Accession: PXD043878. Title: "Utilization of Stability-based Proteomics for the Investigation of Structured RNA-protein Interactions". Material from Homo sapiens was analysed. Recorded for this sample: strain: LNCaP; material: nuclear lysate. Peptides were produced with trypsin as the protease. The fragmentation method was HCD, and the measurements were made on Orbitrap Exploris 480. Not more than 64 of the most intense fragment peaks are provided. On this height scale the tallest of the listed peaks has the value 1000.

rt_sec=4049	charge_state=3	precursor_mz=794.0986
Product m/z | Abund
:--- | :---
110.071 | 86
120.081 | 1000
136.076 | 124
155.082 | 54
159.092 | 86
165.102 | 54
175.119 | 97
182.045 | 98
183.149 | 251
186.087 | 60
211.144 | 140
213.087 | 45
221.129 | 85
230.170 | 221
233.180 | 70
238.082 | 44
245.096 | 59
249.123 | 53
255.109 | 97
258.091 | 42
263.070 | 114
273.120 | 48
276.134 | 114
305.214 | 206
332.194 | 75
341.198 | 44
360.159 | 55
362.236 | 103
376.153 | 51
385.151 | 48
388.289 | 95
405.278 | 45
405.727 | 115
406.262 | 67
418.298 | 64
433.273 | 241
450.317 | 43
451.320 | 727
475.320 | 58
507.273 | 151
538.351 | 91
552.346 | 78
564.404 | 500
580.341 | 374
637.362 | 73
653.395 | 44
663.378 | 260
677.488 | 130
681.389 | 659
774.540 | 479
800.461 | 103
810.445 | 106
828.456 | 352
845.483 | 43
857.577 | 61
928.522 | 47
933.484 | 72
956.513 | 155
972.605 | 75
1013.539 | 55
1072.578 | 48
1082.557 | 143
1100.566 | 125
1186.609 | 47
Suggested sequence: [TMTpro]-GAFTFQGSMIDM[Oxidation]PLLK[TMTpro] [medium]; alternatively [TMTpro]-GAFTFQGSM[Oxidation]IDMPLLK[TMTpro] [very low]
The site of the modification is ambiguous.
Source protein: Citramalyl-CoA lyase, mitochondrial (CLYBL, Q8N0X4) | Residues: 310-325 | Organism: Homo sapiens
Matched peaks under the best match: 120.081 = F immonium; 183.149 = internal PL-CO; 186.087 = internal QG; 211.144 = internal PL; 221.129 = internal FT-CO; 245.096 = internal M[Oxidation]P; 249.123 = internal FT; 255.109 = internal QGS-H2O; 263.070 = internal DM[Oxidation]; 273.120 = internal QGS; 276.134 = internal FQ; 305.214 = intact tag; 360.159 = internal MID; 362.236 = b1; 376.153 = internal IDM[Oxidation]; 405.278 = a2; 433.273 = b2; 451.320 = y1; 552.346 = a3; 564.404 = y2; 580.341 = b3; 653.395 = a4; 663.378 = b4-H2O; 677.488 = y3; 681.389 = b4; 774.540 = y4; 800.461 = a5; 810.445 = b5-H2O; 828.456 = b5; 857.577 = y5-CH4SO; 928.522 = a6; 956.513 = b6; 972.605 = y6-CH4SO; 1013.539 = b7; 1072.578 = a8; 1082.557 = b8-H2O; 1100.566 = b8